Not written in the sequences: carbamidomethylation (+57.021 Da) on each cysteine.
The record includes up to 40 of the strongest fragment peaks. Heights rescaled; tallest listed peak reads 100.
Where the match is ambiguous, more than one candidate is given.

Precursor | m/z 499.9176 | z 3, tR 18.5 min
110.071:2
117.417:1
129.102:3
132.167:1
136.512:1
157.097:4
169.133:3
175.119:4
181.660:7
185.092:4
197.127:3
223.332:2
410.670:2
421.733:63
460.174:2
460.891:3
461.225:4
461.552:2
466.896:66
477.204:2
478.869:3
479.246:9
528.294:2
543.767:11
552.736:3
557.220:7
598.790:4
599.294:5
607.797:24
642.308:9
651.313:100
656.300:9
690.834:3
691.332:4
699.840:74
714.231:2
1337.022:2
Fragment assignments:
m/z 175.119: y1
m/z 421.733: y7^2
m/z 479.246: y8^2
m/z 543.767: y9^2
m/z 607.797: y10^2
m/z 651.313: y11^2
m/z 699.840: y12^2
m/z 466.896: y12^3
m/z 197.127: b2
m/z 598.790: y10-H2O^2
m/z 642.308: y11-H2O^2
m/z 690.834: y12-H2O^2
m/z 691.332: y12-NH3^2
m/z 169.133: a2
m/z 157.097: internal PS-CO
m/z 185.092: internal PS
m/z 557.220: internal PSQED
m/z 599.294: y10-H2O^2 M+1
Proposed sequence: VPSQEDSRAPQQR
ID confidence: 0.99
Molecular formula: C60H100N22O23; Precursor error: -1.5 ppm; From protein: Coiled-coil domain-containing protein 22 (Ccdc22, Q9JIG7); Precursor neutral mass: 1496.731 Da

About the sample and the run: Taxon: Mus musculus. Sample conditions: material: keratinocytes; genotype: Cre-inducible TurboID-MAP3K1 transgenic. The proteins had been digested by trypsin. Instrument used: Orbitrap Eclipse. Fragmentation used: HCD.